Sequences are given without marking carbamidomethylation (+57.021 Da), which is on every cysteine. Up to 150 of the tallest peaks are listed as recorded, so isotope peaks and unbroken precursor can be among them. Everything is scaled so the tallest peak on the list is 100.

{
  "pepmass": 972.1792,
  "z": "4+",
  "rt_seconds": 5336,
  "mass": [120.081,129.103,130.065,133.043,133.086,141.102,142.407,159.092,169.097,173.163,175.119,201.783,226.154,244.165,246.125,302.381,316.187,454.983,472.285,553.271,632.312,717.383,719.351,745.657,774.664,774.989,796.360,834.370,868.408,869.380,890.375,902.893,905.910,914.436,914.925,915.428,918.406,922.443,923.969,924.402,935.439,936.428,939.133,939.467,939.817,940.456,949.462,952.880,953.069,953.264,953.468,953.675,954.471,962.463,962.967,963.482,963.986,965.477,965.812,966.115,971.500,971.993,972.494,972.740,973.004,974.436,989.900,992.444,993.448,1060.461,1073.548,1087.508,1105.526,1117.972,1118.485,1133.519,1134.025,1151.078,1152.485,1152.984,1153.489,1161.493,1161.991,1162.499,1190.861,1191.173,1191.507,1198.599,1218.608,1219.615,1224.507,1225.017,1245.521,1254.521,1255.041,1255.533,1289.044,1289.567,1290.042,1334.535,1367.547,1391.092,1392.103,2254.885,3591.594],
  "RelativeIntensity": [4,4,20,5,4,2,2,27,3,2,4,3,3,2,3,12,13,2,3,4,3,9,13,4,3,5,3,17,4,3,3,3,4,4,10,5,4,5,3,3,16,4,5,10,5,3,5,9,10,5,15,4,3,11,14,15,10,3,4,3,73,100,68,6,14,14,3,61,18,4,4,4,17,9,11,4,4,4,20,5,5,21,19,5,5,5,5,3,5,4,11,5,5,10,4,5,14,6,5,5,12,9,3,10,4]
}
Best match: GTQTAKEEM(ox)EMDPKPDLDSDSWCLLGTDSCRPSL
Assignment confidence: 0.80
Competing matches: GTQTAKEEMEM(ox)DPKPDLDSDSWCLLGTDSCRPSL (0.10)
The peaks do not settle the modification site.
Source protein: Serine/threonine-protein kinase Nek9 (NEK9, Q8TD19); Protein's organism: Homo sapiens; Precursor neutral mass: 3884.688 Da
Peak identities, taking the likeliest candidate:
992.444 b9
159.092 immonium W
1161.493 b21++
1152.485 b21-H2O++
1161.991 b21++ M+1
993.448 b9 M+1
1105.526 y10
834.370 y7
935.439 y8
974.436 b9-H2O
316.187 y3
719.351 y6
1367.547 b12
1254.521 b22++
1117.972 b20++
1391.092 b24++
1162.499 b21++ M+2
1152.984 b21-H2O++ M+1
1190.861 b31+++
1153.489 b21-H2O++ M+2
1218.608 y11
1334.535 b23++
133.043 immonium C(cam)
1245.521 b22-H2O++
918.406 y8-NH3
1087.508 y10-H2O
745.657 b20+++
553.271 y10++
1219.615 y11 M+1
1060.461 b19++
902.893 b16++
774.664 b21+++
472.285 y4
226.154 internal PK
632.312 y5

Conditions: The sample analysed here came from Homo sapiens. Sample conditions: material: cultured breast cancer cells; fraction: 01. Fragmentation = HCD.